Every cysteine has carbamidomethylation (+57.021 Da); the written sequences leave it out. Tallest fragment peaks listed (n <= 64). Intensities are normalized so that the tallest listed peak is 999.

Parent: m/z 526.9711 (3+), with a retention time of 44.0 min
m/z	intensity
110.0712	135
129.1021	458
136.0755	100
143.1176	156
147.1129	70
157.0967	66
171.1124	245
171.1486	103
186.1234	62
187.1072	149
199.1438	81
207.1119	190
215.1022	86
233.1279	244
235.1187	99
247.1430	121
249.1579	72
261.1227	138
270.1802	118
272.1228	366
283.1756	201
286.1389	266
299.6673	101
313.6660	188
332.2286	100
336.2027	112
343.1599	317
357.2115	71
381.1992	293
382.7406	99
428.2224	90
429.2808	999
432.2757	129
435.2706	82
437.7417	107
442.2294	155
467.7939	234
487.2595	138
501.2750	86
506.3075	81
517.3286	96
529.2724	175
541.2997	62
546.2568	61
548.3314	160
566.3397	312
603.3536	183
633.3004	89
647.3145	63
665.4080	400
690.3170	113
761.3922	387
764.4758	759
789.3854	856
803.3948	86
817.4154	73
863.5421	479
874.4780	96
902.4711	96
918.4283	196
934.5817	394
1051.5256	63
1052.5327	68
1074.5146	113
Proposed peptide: PYLGDVAVVVHPGKK - secure, 98%
Mods: none
Precursor error: -0.9 ppm
Explained intensity: 64%
Bond coverage: 11 of 14
Organism: Homo sapiens
Measured neutral mass: 1577.891 Da
Order not shown by the fragments: P1-Y2, G4-D5, G13-K14
Marked peaks: 110.0712 = imm H; 129.1021 = y1-H2O; 136.0755 = imm Y; 143.1176 = int. LG-CO; 147.1129 = y1; 171.1124 = int. LG; 171.1486 = int. VV-CO; 186.1234 = int. GK; 187.1072 = int. DV-CO; 199.1438 = int. VV; 215.1022 = int. DV; 233.1279 = a2; 235.1187 = int. HP; 261.1227 = b2; 270.1802 = int. VAV; 272.1228 = int. GDV; 283.1756 = int. PGK; 286.1389 = int. LGD; 332.2286 = y3; 336.2027 = int. VVH; 343.1599 = int. GDVA; 382.7406 = y7^2+; 429.2808 = y4; 432.2757 = y8^2+; 435.2706 = int. VVVH; 467.7939 = y9^2+; 517.3286 = y10^2+; 546.2568 = b5; 566.3397 = y5; 603.3536 = y12^2+; 665.4080 = y6; 764.4758 = y7; 863.5421 = y8; 934.5817 = y9

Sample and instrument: organism=Homo sapiens. Fragmentation was carried out by HCD.